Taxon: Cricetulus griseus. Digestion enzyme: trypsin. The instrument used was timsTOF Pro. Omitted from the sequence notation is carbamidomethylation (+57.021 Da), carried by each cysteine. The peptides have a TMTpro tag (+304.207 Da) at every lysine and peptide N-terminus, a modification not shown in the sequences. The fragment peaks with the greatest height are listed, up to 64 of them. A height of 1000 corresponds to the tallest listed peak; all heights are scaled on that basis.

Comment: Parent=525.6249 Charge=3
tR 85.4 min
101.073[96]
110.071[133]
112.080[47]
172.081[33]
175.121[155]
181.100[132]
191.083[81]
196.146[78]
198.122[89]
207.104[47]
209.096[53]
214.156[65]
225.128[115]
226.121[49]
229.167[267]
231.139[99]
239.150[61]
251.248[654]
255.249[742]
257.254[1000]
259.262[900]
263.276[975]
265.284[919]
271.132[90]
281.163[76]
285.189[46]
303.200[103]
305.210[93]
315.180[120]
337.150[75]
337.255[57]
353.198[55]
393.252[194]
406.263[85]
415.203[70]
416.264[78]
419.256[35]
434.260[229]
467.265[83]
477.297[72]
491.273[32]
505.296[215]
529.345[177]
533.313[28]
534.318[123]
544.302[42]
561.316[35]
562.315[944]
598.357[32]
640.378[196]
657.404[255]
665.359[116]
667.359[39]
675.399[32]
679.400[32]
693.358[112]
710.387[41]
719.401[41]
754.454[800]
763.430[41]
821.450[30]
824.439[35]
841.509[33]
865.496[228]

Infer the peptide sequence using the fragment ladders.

A precursor at m/z 525.6249 with charge 3+ means a neutral mass of 1573.853 Da.

Stepping through the y ions from the C-terminus, beginning from water plus a proton (19.018):
y1 175.121: +156.103 = R
y3 416.264: +241.143 = a gap that may be L/I + Q (this step gives no order)
y4 529.345: +113.081 = L/I
y5 657.404: +128.059 = Q
y6 754.454: +97.050 = P
Taking the last y ion from MH+ leaves 820.41 = unidentified residues

In the b series, reading runs from the N-terminus and begins at a proton (1.007):
b1 434.260: +433.253 = E with the terminal +304.21
b2 505.296: +71.036 = A
b3 562.315: +57.019 = G
b4 693.358: +131.043 = M

Joining the ladders at b 693.358 and y 754.454: 128.06 = Q

These singly charged ions give only part of the sequence: EAGMQPQL[gap 241.143]R. L is written for L/I.

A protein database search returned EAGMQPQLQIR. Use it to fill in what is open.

241.143 Da is QI, whose residues add up to 241.143.
Whole peptide: calculated 1573.857 Da, measured 1573.853.

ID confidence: almost certain, 99%
Peak annotations: y1 = 175.121, y3 = 416.264, y4 = 529.345, y5 = 657.404, y6 = 754.454, b1 = 434.260, b2 = 505.296, b3 = 562.315, b4 = 693.358, y5-NH3 = 640.378, y7-NH3 = 865.496, b3-H2O = 544.302, a1 = 406.263, a2 = 477.297, a3 = 534.318, a4 = 665.359, int(QPQL) = 467.265